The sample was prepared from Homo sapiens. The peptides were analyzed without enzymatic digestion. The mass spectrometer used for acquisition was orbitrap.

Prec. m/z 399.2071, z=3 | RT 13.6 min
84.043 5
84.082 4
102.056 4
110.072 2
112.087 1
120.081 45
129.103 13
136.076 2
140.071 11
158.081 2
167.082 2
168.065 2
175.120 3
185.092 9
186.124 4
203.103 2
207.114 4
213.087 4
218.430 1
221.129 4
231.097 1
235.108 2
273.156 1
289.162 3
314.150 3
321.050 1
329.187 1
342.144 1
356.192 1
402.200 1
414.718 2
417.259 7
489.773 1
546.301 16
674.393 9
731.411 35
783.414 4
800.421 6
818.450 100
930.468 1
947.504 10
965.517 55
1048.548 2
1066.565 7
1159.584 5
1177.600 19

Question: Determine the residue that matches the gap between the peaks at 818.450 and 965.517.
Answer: The gap is 147.067, which matches phenylalanine (F), residue mass 147.068.

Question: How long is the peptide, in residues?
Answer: The peptide has 10 residues.

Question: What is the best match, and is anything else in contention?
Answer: ETFSGKEKNR (99%)

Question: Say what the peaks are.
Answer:
m/z 84.082: Imm-K-NH3
m/z 102.056: a1
m/z 112.087: Imm-R-NH3
m/z 120.081: Imm-F
m/z 175.120: y1
m/z 186.124: GK internal
m/z 203.103: a2
m/z 207.114: FS-CO internal
m/z 213.087: b2-H2O
m/z 231.097: b2
m/z 235.108: FS internal
m/z 273.156: SGK internal
m/z 289.162: y2
m/z 329.187: y5-NH3^2
m/z 356.192: y9^3
m/z 402.200: SGKE internal
m/z 417.259: y3
m/z 546.301: y4
m/z 674.393: y5
m/z 731.411: y6
m/z 818.450: y7
m/z 947.504: y8-H2O
m/z 965.517: y8
m/z 1048.548: y9-H2O
m/z 1066.565: y9